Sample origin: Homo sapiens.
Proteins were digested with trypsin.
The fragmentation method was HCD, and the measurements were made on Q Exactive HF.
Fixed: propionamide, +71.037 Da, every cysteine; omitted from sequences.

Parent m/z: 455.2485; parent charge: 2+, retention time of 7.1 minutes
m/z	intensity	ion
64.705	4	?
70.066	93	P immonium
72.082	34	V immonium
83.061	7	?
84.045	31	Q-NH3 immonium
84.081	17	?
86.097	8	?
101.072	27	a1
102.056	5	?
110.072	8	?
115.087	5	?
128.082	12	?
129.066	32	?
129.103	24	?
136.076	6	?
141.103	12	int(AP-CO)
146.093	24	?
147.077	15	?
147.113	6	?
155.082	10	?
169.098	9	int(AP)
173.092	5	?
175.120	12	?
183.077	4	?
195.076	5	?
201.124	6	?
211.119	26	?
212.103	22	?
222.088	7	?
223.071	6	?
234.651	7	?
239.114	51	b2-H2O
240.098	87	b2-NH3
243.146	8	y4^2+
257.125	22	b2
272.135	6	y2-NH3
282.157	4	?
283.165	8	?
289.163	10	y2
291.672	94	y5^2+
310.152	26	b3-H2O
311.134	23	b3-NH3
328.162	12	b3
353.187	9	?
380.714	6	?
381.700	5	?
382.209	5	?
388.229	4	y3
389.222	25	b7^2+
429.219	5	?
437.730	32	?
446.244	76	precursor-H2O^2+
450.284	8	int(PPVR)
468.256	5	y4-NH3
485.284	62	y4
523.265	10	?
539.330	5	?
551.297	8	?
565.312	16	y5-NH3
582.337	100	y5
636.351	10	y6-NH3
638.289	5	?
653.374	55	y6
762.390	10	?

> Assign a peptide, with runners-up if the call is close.
1. QQAPPVRN	99%

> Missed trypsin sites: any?
Yes; the enzyme missed 1, after R7.

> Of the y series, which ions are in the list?
y2, y3, y4, y5 and y6.